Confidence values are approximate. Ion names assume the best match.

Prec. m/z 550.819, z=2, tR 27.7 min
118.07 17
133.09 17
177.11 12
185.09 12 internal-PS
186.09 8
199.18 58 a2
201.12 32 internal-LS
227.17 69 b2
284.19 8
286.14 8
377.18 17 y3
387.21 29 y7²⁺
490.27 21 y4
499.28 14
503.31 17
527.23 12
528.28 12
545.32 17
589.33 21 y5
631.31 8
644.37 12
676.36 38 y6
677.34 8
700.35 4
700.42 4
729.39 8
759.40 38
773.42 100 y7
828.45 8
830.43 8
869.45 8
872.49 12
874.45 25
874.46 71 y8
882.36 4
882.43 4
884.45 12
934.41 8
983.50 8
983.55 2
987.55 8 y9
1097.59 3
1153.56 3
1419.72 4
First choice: LITPSVLSDR
Probability correct: 99%
Mods: none; Chemical formula: C48H85N13O16; Intensity explained: 58%; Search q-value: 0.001; Species: Cicer arietinum

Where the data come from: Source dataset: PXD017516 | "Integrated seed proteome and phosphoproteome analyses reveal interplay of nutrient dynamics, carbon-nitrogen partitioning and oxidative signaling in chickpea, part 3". The sample originates from Cicer arietinum. Phenol extraction with methanolic ammonium acetate precipitation, TFE-based in-solution trypsin digestion, TiO2 phosphopeptide enrichment; LC-MS/MS on TripleTOF 6600. Cleaved with trypsin. Instrument | TripleTOF 6600.